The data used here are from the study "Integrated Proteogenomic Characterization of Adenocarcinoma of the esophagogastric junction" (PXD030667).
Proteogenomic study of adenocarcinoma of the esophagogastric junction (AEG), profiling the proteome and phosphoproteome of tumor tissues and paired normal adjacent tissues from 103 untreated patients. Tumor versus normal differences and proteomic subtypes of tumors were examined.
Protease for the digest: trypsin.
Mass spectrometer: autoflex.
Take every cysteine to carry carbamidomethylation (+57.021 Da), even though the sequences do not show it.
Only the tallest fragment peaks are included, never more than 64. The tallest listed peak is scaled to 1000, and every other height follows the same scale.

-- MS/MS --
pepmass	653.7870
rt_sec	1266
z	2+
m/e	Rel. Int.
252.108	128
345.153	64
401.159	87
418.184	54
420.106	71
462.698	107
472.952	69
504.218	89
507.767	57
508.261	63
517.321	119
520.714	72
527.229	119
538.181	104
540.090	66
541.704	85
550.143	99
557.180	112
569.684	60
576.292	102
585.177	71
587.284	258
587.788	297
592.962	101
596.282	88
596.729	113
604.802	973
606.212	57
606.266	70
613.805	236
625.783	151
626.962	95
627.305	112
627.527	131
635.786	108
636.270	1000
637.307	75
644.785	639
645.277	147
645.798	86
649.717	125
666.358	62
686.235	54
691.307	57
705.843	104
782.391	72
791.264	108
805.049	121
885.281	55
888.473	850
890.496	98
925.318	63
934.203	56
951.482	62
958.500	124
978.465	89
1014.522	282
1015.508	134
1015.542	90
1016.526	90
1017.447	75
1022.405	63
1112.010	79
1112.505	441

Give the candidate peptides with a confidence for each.
GHGS(+79.97)PSTSEVLR, probability 98%

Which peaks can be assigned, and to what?
ion	m/z
b3	252.108
b5-H3PO4	418.184
y10-H3PO4 2+	507.767
y11-H3PO4 2+	576.292
b6-H2O	585.177
precursor-H3PO4 2+	604.802
b7-H3PO4	606.266
precursor-H2O 2+	644.785
precursor-NH3 2+	645.277
b7-H2O	686.235
b8	791.264
y8	888.473
y10-H3PO4	1014.522
y10	1112.505

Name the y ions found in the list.
y8 and y10.

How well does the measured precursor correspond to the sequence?
The calculated m/z comes out at 653.7930, for an error of -9.2 ppm.